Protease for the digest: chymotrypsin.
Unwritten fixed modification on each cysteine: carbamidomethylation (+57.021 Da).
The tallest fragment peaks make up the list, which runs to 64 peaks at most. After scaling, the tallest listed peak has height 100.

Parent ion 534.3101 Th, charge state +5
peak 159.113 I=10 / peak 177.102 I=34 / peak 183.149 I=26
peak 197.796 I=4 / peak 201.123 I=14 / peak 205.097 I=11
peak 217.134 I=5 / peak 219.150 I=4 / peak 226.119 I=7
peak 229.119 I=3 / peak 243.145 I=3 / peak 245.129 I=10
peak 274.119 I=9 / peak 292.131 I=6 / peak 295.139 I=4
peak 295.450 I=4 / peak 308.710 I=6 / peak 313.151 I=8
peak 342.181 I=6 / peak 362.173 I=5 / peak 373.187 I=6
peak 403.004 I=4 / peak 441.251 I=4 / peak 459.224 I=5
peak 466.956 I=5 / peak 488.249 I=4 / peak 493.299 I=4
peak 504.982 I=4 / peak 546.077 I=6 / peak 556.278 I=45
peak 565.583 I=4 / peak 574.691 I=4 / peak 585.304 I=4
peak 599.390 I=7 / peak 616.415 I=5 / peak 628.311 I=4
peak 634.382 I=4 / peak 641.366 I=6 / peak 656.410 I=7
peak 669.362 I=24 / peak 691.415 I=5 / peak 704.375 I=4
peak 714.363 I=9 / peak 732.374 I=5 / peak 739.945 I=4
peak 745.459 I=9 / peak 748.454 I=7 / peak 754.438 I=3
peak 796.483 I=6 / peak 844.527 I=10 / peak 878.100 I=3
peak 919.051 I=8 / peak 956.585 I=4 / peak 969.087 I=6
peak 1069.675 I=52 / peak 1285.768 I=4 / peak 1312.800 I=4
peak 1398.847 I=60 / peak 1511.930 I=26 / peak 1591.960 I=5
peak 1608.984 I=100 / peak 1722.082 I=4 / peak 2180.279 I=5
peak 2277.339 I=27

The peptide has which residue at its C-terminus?
The residue is leucine or isoleucine (L/I).

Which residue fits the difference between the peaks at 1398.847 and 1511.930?
A difference of 113.083 is observed; it matches leucine or isoleucine (L/I), residue mass 113.084.

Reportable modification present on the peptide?
No, there is none to report.

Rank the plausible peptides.
GFSVPPFVDLPISNKPKVEIRSKL
Probability correct: 99%

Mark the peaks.
1608.984 (y14); 1398.847 (y12); 1069.675 (y9); 556.278 (int. PPFVD); 177.102 (a2); 2277.339 (y20); 1511.930 (y13); 669.362 (int. PPFVDL); 201.123 (int. IS); 205.097 (b2); 844.527 (y7); 245.129 (int. PF); 274.119 (b3-H2O); 745.459 (y6); 714.363 (b7-H2O); 919.051 (y16++); 599.390 (y10++); 656.410 (y11++); 342.181 (int. PPF); 373.187 (b4-H2O); 796.483 (y14-NH3++); 308.710 (y5++); 292.131 (b3); 466.956 (y12+++); 459.224 (int. PFVD); 362.173 (int. FVD); 217.134 (int. PF-CO); 2180.279 (y19); 732.374 (b7); 616.415 (y5); 1591.960 (y14-NH3); 691.415 (y12-NH3++); 1722.082 (y15); 441.251 (int. VPPF); 574.691 (y15+++); 704.375 (a7); 585.304 (b6); 488.249 (b5); 243.145 (int. NK); 229.119 (int. DL)

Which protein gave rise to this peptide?
ATP-dependent RNA helicase (B0511.6, O61815), residues 503 to 526.

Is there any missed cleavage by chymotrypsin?
2: after F2 and F7.